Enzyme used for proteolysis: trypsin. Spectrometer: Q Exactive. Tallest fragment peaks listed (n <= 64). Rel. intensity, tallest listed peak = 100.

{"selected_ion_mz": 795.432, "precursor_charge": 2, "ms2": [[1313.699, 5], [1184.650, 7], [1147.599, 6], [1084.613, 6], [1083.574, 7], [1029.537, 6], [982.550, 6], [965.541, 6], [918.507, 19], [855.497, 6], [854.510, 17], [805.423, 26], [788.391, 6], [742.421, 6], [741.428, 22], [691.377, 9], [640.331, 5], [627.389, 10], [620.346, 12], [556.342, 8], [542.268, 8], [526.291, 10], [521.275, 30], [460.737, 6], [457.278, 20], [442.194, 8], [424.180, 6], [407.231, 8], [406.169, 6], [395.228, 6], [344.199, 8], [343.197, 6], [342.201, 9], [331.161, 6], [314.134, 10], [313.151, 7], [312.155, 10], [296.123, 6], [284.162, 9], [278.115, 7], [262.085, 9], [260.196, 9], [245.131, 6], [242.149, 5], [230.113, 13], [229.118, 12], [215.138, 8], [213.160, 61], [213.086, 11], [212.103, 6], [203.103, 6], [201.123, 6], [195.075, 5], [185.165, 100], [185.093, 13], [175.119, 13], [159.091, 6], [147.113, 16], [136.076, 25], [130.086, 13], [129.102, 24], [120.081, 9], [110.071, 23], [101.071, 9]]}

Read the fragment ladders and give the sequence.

The 2+ precursor at m/z 795.432 corresponds to a neutral mass of 1588.849 Da.

y series (read from the C-terminus; start 19.018, water plus a proton):
y1 147.113: +128.095 = K
y2 260.196: +113.083 = L/I
y3 407.231: +147.035 = M(+15.99)
y4 521.275: +114.044 = N
y5 620.346: +99.071 = V
y6 691.377: +71.031 = A
y7 805.423: +114.046 = N
y8 918.507: +113.084 = L/I
y10 1147.599: +229.092 = a gap that may be Q + T (this step gives no order)
MH+ minus the last y ion: 442.26 = a gap of unknown composition

b ions read from the N-terminal end; the starting point is a proton (1.007):
b2 213.160: +212.153 = a gap that may be L/I + V (this step gives no order)
b3 342.201: +129.041 = E

Given the precursor mass, the b ion at 342.201 and the y ion at 1147.599 break bonds that are 101.06 apart: T

Combined: [212.153]ET[229.092]LNAVNM[+15.9949]LK. These steps give only the mass of each gap. Each L may be isoleucine.

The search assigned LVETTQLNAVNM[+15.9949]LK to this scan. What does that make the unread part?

The gap of 212.153 is LV, calculated 212.152.
The gap of 229.092 is TQ, calculated 229.106.
Calculated mass 1588.849 Da; observed 1588.849 Da.

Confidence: 99%
Fragment annotation: 147.113 [y1] | 260.196 [y2] | 407.231 [y3] | 521.275 [y4] | 620.346 [y5] | 691.377 [y6] | 805.423 [y7] | 918.507 [y8] | 1147.599 [y10] | 213.160 [b2] | 342.201 [b3] | 129.102 [y1-H2O] | 130.086 [y1-NH3] | 457.278 [y4-CH4SO] | 556.342 [y5-CH4SO] | 741.428 [y7-CH4SO] | 788.391 [y7-NH3] | 854.510 [y8-CH4SO] | 1029.537 [y9-NH3] | 1313.699 [y12-CH4SO] | 526.291 [b5-H2O] | 185.165 [a2] | 185.093 [int(TT-H2O)] | 201.123 [int(VE-CO)] | 203.103 [int(TT)] | 212.103 [int(TQ-H2O)] | 229.118 [int(VE)] | 230.113 [int(TQ)] | 242.149 [int(QL)] | 262.085 [int(NM[+15.9949])] | 313.151 [int(TTQ-H2O)] | 331.161 [int(TTQ)] | 343.197 [int(TQL)] | 101.071 [Q immonium]